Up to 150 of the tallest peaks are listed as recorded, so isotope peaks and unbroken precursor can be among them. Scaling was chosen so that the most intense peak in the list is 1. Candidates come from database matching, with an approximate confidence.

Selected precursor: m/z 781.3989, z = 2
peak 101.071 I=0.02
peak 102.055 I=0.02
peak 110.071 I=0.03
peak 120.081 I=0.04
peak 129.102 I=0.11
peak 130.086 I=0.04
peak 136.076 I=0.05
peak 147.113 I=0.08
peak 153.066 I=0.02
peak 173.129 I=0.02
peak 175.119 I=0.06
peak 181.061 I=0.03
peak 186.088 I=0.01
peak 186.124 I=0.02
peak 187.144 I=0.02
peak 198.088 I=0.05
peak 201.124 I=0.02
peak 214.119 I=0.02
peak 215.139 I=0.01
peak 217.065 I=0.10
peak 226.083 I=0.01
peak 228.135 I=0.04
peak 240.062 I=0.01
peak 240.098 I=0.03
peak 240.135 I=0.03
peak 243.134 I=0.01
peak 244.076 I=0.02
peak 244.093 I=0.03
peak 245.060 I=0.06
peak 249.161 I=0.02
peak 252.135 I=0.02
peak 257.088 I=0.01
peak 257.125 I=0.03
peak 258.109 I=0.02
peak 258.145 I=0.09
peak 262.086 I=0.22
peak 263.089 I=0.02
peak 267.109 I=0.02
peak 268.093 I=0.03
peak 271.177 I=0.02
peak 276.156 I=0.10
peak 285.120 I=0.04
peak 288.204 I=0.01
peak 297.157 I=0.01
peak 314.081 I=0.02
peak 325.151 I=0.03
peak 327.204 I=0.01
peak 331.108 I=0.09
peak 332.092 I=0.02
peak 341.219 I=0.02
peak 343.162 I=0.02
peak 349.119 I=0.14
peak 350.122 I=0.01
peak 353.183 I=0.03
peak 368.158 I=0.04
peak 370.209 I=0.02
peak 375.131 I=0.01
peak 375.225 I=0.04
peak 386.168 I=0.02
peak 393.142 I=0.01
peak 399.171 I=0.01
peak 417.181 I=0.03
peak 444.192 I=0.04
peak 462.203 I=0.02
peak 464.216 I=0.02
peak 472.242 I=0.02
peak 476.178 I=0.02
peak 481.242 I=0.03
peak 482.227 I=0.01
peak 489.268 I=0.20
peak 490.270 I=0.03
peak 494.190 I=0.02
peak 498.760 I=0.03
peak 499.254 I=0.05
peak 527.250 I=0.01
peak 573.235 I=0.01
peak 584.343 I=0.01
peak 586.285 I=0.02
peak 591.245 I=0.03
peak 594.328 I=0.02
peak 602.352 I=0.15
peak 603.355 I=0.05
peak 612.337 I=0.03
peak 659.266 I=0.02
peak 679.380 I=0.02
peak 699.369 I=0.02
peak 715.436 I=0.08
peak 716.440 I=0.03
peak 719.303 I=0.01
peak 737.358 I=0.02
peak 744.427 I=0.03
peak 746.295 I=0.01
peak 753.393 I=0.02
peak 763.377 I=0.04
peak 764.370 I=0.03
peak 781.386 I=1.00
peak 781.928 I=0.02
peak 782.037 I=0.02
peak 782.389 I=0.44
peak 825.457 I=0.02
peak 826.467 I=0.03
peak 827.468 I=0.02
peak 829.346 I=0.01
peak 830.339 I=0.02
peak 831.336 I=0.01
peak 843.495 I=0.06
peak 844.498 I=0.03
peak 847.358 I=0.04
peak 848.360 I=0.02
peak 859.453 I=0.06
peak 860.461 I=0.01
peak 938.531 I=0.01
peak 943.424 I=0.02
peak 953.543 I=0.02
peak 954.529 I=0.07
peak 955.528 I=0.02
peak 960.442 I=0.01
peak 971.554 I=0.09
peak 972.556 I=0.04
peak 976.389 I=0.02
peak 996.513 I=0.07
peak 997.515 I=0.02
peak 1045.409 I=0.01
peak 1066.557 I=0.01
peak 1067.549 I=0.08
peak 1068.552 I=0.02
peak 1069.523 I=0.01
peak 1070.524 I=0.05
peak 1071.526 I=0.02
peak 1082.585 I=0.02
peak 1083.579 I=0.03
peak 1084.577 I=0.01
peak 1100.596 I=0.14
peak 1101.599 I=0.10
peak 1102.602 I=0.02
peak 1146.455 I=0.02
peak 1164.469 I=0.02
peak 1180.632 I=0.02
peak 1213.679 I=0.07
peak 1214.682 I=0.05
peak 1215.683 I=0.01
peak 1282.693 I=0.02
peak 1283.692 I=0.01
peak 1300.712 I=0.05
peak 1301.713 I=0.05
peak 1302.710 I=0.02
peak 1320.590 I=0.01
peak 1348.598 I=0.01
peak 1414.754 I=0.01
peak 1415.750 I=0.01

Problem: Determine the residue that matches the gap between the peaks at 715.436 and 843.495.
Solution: gap=128.059; residue=glutamine (Q); residue mass=128.059

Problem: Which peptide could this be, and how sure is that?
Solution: M[+15.9949]NSLEQQIINVEK (confidence 99%)

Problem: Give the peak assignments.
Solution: 101.07 = Imm-Q, 102.06 = Imm-E, 129.10 = y1-18, 130.09 = y1-17, 147.11 = y1, 173.13 = int(SL-28), 186.12 = int(NV-28), 198.09 = b2-64, 201.12 = int(SL), 214.12 = int(NV), 215.14 = int(LE-28), 228.14 = int(IN), 240.10 = int(EQ-18), 243.13 = int(LE), 244.08 = b2-18, 245.06 = b2-17, 257.13 = int(QQ), 258.11 = int(EQ), 258.15 = y2-18, 262.09 = b2, 263.09 = b2+i, 276.16 = y2, 285.12 = b3-64, 325.15 = int(NVE-18), 327.20 = int(INV), 331.11 = b3-18, 332.09 = b3-17, 341.22 = int(IIN), 343.16 = int(NVE), 349.12 = b3, 350.12 = b3+i, 368.16 = int(EQQ-18), 370.21 = int(QQI), 375.23 = y3, 386.17 = int(EQQ), 444.19 = b4-18, 462.20 = b4, 472.24 = y4-17, 489.27 = y4, 490.27 = y4+i, 499.25 = int(LEQQ), 527.25 = b5-64, 573.24 = b5-18, 584.34 = y5-18, 591.25 = b5, 602.35 = y5, 603.36 = y5+i, 699.37 = y12-17(2+), 715.44 = y6, 716.44 = y6+i, 719.30 = b6, 826.47 = y7-17, 827.47 = y7-17+i, 829.35 = b7-18, 830.34 = b7-17, 831.34 = b7-17+i, 843.50 = y7, 844.50 = y7+i, 847.36 = b7, 848.36 = b7+i, 943.42 = b8-17, 953.54 = y8-18, 954.53 = y8-17, 955.53 = y8-17+i, 960.44 = b8, 971.55 = y8, 972.56 = y8+i, 1082.59 = y9-18, 1083.58 = y9-17, 1084.58 = y9-17+i, 1100.60 = y9, 1101.60 = y9+i, 1102.60 = y9+2i, 1213.68 = y10, 1214.68 = y10+i, 1215.68 = y10+2i, 1282.69 = y11-18, 1283.69 = y11-18+i, 1300.71 = y11, 1301.71 = y11+i, 1302.71 = y11+2i, 1414.75 = y12, 1415.75 = y12+i

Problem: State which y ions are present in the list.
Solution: y1, y2, y3, y4, y5, y6, y7, y8, y9, y10, y11 and y12.

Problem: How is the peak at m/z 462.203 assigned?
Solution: That peak, m/z 462.203, is b4: the first 4 residues (MNSL), charge 1+.

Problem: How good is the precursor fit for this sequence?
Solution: Theoretical m/z = 781.3982, thus error = +1.0 ppm.

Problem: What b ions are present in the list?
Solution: b2, b3, b4, b5, b6, b7 and b8.